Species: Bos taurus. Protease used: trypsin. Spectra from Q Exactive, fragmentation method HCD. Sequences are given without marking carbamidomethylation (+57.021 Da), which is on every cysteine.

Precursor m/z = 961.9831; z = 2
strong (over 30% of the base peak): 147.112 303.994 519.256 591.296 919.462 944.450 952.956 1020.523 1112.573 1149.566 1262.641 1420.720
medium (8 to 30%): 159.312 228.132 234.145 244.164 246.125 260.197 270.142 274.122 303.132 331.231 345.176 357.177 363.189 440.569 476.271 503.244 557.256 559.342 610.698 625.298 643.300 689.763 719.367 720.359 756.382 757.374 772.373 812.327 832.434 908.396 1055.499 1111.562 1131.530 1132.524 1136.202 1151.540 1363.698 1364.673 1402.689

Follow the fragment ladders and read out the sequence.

The neutral mass of the precursor (m/z 961.9831, 2+) is 1921.952 Da.

We read the y series from the C-terminus, starting from water plus a proton (19.018):
y1 147.112: +128.094 = K
y2 234.145: +87.033 = S
y3 363.189: +129.044 = E
y4 476.271: +113.082 = L/I
y5 591.296: +115.025 = D
y6 719.367: +128.071 = Q
y7 832.434: +113.067 = L/I
y8 919.462: +87.028 = S
y9 1020.523: +101.061 = T
y10 1149.566: +129.043 = E
y11 1262.641: +113.075 = L/I
y12 1363.698: +101.057 = T
y13 1420.720: +57.022 = G
Subtract the last y ion from the whole peptide (MH+): 502.24 = an unresolved gap

Sequence with mass gaps: [502.24 Da]GTLETSLQDLESK. Any L could be I.

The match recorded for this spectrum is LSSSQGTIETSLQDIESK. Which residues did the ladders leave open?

The gap of 502.24 is LSSSQ, calculated 502.239.
The whole peptide comes to 1921.948 Da, against 1921.952 measured.

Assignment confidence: 99%
Assigned peaks:
ion	m/z
y1	147.112
y2	234.145
b3-H2O	270.142
internal-SSQ	303.132
y3-H2O	345.176
b4-H2O	357.177
y3	363.189
y4	476.271
b5	503.244
y5	591.296
b7-H2O	643.300
y6	719.367
b8-H2O	756.382
b8-NH3	757.374
y7	832.434
y8	919.462
y9	1020.523
y10-NH3	1132.524
y10	1149.566
y11	1262.641
y12	1363.698
y13-H2O	1402.689
y13	1420.720